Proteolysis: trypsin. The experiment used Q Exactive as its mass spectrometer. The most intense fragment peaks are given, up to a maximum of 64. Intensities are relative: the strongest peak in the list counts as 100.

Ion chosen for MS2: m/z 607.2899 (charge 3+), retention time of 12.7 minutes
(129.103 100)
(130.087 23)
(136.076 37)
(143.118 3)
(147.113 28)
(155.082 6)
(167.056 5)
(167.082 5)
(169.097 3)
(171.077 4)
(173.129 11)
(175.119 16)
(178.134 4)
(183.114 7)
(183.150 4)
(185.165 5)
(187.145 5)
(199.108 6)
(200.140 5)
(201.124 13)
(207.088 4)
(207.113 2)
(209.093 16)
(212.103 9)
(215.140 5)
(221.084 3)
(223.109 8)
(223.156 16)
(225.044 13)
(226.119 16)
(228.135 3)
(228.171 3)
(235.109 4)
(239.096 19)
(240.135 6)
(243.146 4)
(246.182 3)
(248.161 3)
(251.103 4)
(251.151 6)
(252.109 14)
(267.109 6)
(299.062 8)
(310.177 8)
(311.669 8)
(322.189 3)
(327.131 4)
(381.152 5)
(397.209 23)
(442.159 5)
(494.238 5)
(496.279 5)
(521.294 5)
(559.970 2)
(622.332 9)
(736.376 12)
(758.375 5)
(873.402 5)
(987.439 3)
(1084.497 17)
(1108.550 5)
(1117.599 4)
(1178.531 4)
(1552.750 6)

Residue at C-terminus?
Residue: lysine (K).

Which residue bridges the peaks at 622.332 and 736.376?
The distance between the peaks is 114.044, which fits the residue mass of asparagine (N), 114.043.

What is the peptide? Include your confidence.
NKLEHNPNDDFVSYK
ID confidence: 0.99

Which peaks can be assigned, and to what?
147.11 -> y(1)+ +K; 310.18 -> y(2)+ +Y; 397.21 -> y(3)+ +S; 199.11 -> y(3)++; 496.28 -> y(4)+ +V; 758.38 -> y(6)+ +DF; 873.40 -> y(7)+ +D; 987.44 -> y(8)+ +N; 1084.50 -> y(9)+ +P; 243.15 -> b(2)+ +NK; 622.33 -> b(5)+ +LEH; 311.67 -> b(5)++; 736.38 -> b(6)+ +N; 129.10 -> y(1)-H2O+; 130.09 -> y(1)-NH3+; 226.12 -> b(2)-NH3+; 327.13 -> int PND; 381.15 -> int EHN; 442.16 -> int PNDD; 494.24 -> int LEHN; 136.08 -> Y immonium